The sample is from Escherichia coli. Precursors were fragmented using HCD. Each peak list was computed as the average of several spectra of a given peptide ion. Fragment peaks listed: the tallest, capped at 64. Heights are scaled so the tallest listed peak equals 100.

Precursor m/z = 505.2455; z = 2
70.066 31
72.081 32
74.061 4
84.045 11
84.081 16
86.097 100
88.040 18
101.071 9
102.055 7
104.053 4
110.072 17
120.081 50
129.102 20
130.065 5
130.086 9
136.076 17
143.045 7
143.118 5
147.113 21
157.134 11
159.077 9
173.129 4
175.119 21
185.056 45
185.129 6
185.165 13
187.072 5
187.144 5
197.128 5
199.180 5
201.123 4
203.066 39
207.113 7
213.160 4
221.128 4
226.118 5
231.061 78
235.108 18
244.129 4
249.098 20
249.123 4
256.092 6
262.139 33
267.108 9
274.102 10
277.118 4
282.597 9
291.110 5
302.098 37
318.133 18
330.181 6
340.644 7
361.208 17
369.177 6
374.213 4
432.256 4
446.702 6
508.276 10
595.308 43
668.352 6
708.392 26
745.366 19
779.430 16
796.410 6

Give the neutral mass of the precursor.
That works out to 1008.476 Da: (m/z − 1.00728) × 2.

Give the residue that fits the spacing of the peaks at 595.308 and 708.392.
The match is leucine or isoleucine (L/I): gap 113.084, residue mass 113.084.

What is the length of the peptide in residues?
It contains 9 residues.

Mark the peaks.
Imm-V 72.081 | Imm-K-NH3 84.081 | Imm-L/I 86.097 | a1 88.040 | Imm-F 120.081 | y1-H2O 129.102 | y1-NH3 130.086 | y1 147.113 | int(AL-CO) 157.134 | int(DA-CO) 159.077 | int(LS-CO) 173.129 | int(AL) 185.129 | int(DA) 187.072 | int(LS) 201.123 | a2 203.066 | int(SF-CO) 207.113 | b2 231.061 | int(SF) 235.108 | y2-H2O 244.129 | y2 262.139 | a3 274.102 | b3 302.098 | y3 361.208 | y4 508.276 | y5 595.308 | y6 708.392 | y7 779.430

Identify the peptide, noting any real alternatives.
DDALSFVDK (prob. 99%)

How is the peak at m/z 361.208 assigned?
The ion y3 accounts for m/z 361.208: the last 3 residues (VDK), charge 1+.

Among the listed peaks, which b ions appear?
b2 and b3.